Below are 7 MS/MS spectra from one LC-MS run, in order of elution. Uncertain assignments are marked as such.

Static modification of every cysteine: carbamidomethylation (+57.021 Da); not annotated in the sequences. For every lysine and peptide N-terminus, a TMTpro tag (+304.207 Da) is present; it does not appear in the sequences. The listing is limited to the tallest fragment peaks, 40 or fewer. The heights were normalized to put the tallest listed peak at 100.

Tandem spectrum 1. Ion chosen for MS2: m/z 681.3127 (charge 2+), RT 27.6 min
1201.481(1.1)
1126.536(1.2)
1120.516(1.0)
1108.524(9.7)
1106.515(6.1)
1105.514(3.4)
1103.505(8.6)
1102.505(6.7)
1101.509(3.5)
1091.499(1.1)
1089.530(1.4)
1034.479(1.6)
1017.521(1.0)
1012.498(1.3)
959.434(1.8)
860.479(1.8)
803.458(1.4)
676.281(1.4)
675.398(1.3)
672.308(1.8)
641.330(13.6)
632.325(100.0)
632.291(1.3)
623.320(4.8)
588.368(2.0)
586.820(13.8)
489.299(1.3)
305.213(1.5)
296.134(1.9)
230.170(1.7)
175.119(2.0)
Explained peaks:
175.119: y1
489.299: b2
588.368: b3
675.398: b4
803.458: b5
860.479: b6
676.281: y6-H3PO4
1089.530: b8-H3PO4
632.325: parent-H3PO4²⁺
672.308: parent-H2O²⁺
305.213: intact tag
Best hit: PSVSQGCS(+79.97)R (0.85)
Matched intensity: 58%; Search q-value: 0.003

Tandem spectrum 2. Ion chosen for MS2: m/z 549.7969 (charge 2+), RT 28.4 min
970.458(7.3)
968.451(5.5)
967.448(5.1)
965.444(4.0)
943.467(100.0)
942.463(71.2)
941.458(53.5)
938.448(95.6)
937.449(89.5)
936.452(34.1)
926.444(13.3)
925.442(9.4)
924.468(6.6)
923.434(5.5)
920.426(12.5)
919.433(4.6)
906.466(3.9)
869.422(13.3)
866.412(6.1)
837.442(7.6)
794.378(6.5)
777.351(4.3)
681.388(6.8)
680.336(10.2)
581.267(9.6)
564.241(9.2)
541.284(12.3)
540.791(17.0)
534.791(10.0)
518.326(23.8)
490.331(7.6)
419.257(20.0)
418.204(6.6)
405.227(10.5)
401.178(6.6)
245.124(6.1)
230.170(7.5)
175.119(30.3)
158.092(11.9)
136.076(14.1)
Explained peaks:
175.119: y1
418.204: y4
581.267: y5
680.336: y6
419.257: b1
518.326: b2
681.388: b3
837.442: b5
924.468: b6
158.092: y1-NH3
245.124: y2-NH3
401.178: y4-NH3
564.241: y5-NH3
906.466: b6-H2O
490.331: a2
540.791: parent-H2O²⁺
541.284: parent-NH3²⁺
136.076: immonium Y
Best hit: NVYS(-18.01)SSR (0.45) or NVYSS(-18.01)SR (0.40)

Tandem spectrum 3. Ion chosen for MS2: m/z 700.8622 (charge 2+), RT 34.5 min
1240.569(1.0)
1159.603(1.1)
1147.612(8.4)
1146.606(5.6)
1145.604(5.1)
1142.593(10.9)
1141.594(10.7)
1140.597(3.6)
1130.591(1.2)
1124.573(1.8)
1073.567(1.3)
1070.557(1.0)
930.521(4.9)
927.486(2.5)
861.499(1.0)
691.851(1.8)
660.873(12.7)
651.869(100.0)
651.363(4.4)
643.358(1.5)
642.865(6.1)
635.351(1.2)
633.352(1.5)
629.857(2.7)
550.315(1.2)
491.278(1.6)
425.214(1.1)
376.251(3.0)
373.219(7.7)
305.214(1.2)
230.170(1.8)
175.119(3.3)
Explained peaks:
175.119: y1
373.219: y3
376.251: b1
550.315: b3
651.363: b4
861.499: b6
927.486: y9-H3PO4
633.352: b4-H2O
930.521: b7-H3PO4
651.869: parent-H3PO4²⁺
691.851: parent-H2O²⁺
305.214: intact tag
Best hit: ASSTPLS(+79.97)PTR (0.99)
Matched intensity: 62%; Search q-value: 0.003; Specificity: one end was not made by the enzyme

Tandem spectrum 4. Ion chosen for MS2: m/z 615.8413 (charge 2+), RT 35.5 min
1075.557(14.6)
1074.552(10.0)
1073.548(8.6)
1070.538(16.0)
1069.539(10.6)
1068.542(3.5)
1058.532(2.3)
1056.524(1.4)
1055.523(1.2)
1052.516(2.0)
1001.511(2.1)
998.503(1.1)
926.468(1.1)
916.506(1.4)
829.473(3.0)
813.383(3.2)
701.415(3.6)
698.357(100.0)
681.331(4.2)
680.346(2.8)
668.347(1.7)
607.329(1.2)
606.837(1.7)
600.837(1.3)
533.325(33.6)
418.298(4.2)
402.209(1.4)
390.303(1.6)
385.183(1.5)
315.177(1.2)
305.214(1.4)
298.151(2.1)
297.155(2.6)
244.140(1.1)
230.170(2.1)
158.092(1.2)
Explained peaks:
244.140: y2
315.177: y3
402.209: y4
698.357: y7
813.383: y8
418.298: b1
533.325: b2
701.415: b4
829.473: b5
916.506: b6
158.092: y1-NH3
298.151: y3-NH3
385.183: y4-NH3
680.346: y7-H2O
681.331: y7-NH3
390.303: a1
606.837: parent-H2O²⁺
607.329: parent-NH3²⁺
297.155: int PAQ
305.214: intact tag
Best hit: LDPAQSAS(-18.01)R (0.85)
Matched intensity: 68%; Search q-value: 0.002

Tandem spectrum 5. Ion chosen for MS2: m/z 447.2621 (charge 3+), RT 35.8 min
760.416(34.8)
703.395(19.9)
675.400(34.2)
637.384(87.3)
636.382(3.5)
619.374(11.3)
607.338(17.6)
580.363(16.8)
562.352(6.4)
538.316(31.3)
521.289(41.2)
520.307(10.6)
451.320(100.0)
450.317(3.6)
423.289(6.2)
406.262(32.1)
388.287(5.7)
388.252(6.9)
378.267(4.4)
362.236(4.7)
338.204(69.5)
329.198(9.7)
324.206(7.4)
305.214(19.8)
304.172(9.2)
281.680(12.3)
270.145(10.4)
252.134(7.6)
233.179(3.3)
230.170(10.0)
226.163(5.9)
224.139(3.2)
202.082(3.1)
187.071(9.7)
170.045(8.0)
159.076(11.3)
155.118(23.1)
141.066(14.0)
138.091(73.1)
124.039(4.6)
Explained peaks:
451.320: y1
226.163: y1²⁺
580.363: y2
637.384: y3
406.262: b1
521.289: b2
703.395: b4
760.416: b5
562.352: y2-H2O
281.680: y2-H2O²⁺
619.374: y3-H2O
378.267: a1
675.400: a4
159.076: int GE-CO
187.071: int GE
305.214: intact tag
Best hit: TDS(-18.01)IGEK (0.90)
Matched intensity: 56%

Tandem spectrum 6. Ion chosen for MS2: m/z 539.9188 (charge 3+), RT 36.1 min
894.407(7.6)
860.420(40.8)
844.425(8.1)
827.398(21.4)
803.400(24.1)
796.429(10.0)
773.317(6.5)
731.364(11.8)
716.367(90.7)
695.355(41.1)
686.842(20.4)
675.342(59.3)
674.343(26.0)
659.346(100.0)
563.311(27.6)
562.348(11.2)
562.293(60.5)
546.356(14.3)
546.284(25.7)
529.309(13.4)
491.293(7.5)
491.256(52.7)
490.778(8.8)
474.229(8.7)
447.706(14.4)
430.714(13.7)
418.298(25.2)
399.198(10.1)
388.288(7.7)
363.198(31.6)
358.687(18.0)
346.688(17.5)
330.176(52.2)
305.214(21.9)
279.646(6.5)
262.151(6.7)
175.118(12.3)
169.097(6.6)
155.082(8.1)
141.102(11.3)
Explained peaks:
175.118: y1
262.151: y2
363.198: y3
491.256: y4
562.293: y5
659.346: y6
330.176: y6²⁺
716.367: y7
358.687: y7²⁺
844.425: y8
491.293: b1
773.317: b3
474.229: y4-NH3
827.398: y8-NH3
675.342: b3-H3PO4
803.400: b4-H3PO4
860.420: b5-H3PO4
141.102: int PA-CO
155.082: int GP
169.097: int PA
305.214: intact tag
Best hit: WS(+79.97)DQGPAQTSR picked at isotope +1 (0.99)
Matched intensity: 67%; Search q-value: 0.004

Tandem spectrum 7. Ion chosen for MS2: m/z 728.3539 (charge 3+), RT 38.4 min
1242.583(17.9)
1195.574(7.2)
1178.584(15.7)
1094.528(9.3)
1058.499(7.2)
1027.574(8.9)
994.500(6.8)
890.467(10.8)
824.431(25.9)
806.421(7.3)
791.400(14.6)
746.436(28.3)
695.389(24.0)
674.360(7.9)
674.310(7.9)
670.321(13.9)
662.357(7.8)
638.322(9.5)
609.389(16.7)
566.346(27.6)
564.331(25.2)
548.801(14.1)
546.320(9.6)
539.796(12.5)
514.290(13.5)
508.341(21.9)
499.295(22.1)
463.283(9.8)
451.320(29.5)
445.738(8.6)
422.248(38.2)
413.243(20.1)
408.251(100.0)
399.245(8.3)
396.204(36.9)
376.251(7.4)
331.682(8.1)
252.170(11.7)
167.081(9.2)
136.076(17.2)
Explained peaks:
451.320: y1
566.346: y2
695.389: y3
824.431: y4
1058.499: y6
1242.583: y8
670.321: y9²⁺
376.251: b1
463.283: b2
564.331: b3
806.421: y4-H2O
994.500: y6-CH4SO
1178.584: y8-CH4SO
638.322: y9-CH4SO²⁺
546.320: b3-H2O
746.436: b5-H3PO4
1027.574: b8-H3PO4
Best hit: ASTIS(+79.97)PPSSM(+15.99)EEDK (0.99)
Matched intensity: 39%; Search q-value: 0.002; Specificity: one end was not made by the enzyme

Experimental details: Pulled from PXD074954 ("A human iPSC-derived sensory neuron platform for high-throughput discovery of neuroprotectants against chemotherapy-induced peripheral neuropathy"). The origin of the sample is Homo sapiens. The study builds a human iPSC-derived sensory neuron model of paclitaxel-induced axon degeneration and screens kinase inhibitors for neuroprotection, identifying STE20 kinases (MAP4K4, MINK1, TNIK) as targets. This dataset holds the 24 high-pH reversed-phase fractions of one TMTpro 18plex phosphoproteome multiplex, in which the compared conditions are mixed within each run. Sample details: run type: fraction series; extract: Fe-NTA phosphopeptide enrichment; fraction: 23. Enzyme used for proteolysis: trypsin. Recorded with HCD fragmentation (instrument: Orbitrap Ascend).